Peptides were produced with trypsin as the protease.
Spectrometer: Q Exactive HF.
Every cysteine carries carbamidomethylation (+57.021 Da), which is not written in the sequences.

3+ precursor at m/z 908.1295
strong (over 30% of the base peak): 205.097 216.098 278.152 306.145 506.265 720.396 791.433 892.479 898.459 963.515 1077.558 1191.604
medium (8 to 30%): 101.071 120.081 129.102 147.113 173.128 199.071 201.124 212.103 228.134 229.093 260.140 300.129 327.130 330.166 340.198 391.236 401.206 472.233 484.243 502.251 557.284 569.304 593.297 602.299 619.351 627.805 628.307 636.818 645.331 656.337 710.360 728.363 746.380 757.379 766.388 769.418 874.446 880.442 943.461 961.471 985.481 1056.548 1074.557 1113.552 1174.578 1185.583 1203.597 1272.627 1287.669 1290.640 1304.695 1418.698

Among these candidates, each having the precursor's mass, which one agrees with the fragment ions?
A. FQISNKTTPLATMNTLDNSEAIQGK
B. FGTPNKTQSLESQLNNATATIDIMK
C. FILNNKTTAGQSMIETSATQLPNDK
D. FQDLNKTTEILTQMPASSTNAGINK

Candidate B: FGTPNKTQSLESQLNNATATIDIMK. Matched b and y ions: 4 for A, 25 for B, 4 for C and 3 for D.

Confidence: 0.99
Peak assignments: 892.479 is y8, 1191.604 is y11, 506.265 is y4, 963.515 is y9, 720.396 is y6, 791.433 is y7, 278.152 is y2, 1077.558 is y10, 216.098 is internal-QS, 205.097 is b2, 306.145 is b3, 391.236 is y3, 1304.695 is y12, 340.198 is internal-PNK, 1074.557 is b10, 874.446 is b8, 1203.597 is b11, 619.351 is y5, 961.471 is b9, 1174.578 is y11-17, 330.166 is internal-SLE, 120.081 is F immonium, 147.113 is y1, 943.461 is b9-18, 645.331 is b6, 472.233 is b9-18^2, 212.103 is internal-PN, 593.297 is b11-18^2, 201.124 is internal-SL, 173.128 is internal-SL-28, 260.140 is y2-18, 1056.548 is b10-18, 129.102 is y1-18, 628.307 is b6-17, 101.071 is Q immonium, 1290.640 is b12, 656.337 is internal-PNKTQS, 602.299 is b11^2, 229.093 is internal-NN, 746.380 is b7, 757.379 is b14-18^2, 728.363 is b7-18, 1287.669 is y12-17, 880.442 is b16^2, 1185.583 is b11-18, 636.818 is b12-18^2, 228.134 is internal-LN, 1272.627 is b12-18, 1418.698 is b13, 766.388 is b14^2, 300.129 is internal-NNA, 569.304 is internal-PNKTQ